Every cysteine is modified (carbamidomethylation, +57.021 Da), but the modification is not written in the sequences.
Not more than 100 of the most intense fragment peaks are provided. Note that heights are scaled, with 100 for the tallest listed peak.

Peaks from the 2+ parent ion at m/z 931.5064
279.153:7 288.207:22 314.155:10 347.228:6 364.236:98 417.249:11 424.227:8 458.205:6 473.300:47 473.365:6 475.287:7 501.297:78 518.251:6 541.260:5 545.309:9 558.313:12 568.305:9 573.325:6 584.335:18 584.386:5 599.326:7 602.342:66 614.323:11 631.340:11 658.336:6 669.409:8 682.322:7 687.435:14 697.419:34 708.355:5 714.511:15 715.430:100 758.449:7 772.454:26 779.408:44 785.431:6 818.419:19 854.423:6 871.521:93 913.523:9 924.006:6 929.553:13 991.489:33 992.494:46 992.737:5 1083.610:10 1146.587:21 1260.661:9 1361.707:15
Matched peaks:
ion	m/z
y2	288.21
y3	417.25
y4	545.31
y6	779.41
y8	991.49
y11	1260.66
y12	1361.71
y14(2+)	818.42
b3	364.24
b4	501.30
b5	602.34
b6	715.43
b7	772.45
b8	871.52
b10	1083.61
y5-H2O	614.32
b5-H2O	584.34
b6-H2O	697.42
a4	473.30
a6	687.44
Call: ILHHTIGVPDFSQELR
Assignment confidence: 99%
Mods: none | Chemical formula: C84H132N24O24 | Theoretical neutral mass: 1860.9846 Da | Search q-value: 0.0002 | Protein match: pyruvate decarboxylase (LOC123448899, F2DH57) | Location: 152-167 | Taxon: Hordeum vulgare | Observed mass: 1860.998 Da

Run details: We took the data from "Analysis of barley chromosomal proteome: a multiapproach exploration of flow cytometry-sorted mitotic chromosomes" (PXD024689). The analysed material came from Hordeum vulgare. Conditions of this sample: strain: Morex. The digest was prepared with trypsin. Recorded on maXis.